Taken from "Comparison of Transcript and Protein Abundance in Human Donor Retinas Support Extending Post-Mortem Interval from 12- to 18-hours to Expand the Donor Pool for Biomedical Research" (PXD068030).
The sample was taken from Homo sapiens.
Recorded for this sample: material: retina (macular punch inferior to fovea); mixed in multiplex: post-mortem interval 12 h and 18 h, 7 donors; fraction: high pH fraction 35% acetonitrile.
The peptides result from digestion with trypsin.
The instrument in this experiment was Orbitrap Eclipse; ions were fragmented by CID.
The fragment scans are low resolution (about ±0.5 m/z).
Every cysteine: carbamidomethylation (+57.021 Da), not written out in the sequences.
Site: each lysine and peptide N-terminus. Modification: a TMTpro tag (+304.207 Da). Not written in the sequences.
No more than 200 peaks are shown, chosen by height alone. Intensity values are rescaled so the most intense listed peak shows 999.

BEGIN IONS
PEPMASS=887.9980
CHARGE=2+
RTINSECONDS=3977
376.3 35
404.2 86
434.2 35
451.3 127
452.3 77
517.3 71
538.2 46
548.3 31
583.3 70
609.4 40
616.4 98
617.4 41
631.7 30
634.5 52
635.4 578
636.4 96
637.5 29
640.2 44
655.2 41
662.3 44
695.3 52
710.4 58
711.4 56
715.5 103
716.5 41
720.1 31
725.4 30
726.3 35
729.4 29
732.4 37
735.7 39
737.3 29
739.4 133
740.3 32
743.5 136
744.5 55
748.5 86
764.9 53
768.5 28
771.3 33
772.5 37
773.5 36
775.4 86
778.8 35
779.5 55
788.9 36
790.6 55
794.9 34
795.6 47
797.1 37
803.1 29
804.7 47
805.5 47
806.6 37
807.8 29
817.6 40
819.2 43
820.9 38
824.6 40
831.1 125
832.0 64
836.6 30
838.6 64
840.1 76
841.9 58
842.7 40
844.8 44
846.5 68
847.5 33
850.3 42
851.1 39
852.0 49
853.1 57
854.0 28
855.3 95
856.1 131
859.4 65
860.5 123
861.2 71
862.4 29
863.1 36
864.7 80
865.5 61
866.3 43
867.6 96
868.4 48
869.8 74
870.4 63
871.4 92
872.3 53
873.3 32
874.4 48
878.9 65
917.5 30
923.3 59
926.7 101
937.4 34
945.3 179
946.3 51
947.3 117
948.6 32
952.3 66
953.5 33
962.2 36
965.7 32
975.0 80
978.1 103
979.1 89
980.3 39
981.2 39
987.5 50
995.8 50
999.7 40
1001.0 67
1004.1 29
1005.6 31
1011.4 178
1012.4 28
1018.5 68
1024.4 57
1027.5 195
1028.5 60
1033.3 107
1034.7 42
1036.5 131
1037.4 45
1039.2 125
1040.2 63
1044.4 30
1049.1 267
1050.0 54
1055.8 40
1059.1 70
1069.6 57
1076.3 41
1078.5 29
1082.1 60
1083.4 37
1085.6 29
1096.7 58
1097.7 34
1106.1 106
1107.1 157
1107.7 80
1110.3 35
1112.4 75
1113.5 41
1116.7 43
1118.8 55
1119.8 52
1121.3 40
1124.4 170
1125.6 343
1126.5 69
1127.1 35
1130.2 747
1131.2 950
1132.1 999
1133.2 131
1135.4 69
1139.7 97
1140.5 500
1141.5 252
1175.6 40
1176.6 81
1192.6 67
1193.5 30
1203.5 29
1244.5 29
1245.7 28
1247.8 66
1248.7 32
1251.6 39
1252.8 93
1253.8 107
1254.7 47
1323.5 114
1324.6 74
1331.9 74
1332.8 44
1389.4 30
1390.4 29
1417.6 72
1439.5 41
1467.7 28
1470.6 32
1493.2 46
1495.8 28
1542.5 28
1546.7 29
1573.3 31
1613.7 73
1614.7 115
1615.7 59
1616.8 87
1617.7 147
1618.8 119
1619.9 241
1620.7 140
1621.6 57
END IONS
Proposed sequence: FMGVCQLPSK (90%)
Mods: only the fixed ones
Precursor mass error: +2.7 ppm
Share of listed intensity explained: 17%
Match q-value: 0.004
Protein match: DNA polymerase beta (POLB, P06746)
Order taken from the database: G3-V4, C5-Q6
Peak labels: 451.3 [y1], 538.2 [y2], 635.4 [y3], 748.5 [y4], 1036.5 [y6], 1192.6 [y8], 1323.5 [y9], 583.3 [b2], 739.4 [b4], 1027.5 [b6], 1140.5 [b7], 434.2 [y1-17], 1018.5 [y6-18], 1175.6 [y8-17], 871.4 [a5], 636.4 [y3 isotope], 740.3 [b4 isotope], 1028.5 [b6 isotope], 1037.4 [y6 isotope], 1141.5 [b7 isotope], 1193.5 [y8 isotope]